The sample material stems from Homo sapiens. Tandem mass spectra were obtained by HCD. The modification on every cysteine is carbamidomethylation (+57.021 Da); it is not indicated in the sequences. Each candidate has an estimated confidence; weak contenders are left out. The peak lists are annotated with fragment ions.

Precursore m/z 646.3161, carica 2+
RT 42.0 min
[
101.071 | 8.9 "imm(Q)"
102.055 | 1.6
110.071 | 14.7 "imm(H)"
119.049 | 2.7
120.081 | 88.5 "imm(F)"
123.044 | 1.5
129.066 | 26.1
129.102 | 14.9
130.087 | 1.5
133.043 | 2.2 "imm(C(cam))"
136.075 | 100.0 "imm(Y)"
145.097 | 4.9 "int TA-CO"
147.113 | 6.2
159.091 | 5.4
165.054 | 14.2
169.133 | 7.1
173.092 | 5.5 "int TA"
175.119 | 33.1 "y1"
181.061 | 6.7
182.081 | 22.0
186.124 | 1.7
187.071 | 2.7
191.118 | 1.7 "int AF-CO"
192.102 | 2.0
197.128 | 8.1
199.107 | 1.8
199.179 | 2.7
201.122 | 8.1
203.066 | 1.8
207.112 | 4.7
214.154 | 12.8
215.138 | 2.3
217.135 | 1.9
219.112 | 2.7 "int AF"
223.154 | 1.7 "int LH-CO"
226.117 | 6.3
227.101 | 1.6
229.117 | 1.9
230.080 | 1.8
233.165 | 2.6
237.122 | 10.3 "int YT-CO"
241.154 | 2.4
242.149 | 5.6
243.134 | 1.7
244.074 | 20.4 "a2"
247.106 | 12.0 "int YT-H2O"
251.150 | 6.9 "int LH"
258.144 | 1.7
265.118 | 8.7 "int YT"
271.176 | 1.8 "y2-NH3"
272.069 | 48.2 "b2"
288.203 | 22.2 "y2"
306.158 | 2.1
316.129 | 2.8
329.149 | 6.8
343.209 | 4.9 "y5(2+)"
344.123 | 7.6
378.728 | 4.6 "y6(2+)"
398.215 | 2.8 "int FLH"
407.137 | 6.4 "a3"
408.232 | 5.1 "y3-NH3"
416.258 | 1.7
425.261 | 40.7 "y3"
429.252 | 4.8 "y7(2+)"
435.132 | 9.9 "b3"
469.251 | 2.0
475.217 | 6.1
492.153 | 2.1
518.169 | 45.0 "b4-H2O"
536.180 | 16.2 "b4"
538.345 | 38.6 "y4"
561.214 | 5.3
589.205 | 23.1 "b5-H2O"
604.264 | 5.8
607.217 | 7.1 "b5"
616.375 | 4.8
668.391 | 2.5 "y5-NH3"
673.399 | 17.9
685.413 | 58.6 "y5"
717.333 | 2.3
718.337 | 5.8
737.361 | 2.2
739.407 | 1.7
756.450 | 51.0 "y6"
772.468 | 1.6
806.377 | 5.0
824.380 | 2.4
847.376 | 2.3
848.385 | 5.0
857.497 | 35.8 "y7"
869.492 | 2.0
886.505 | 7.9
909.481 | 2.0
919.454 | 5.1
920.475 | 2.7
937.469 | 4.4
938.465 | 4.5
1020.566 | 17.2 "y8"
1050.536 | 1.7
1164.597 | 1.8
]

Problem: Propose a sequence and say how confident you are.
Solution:
  [Gln->pyro-Glu]-QCYTAFLHLR [very high]

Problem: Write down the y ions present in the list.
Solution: y1, y2, y3, y4, y5, y6, y7 and y8.

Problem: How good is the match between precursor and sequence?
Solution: Since the calculated m/z is 646.3162, the error works out to -0.2 ppm.

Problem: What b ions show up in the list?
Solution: b2, b3, b4 and b5.

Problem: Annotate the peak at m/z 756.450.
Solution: Identity of m/z 756.450: y6 - the last 6 residues (AFLHLR), charge 1+.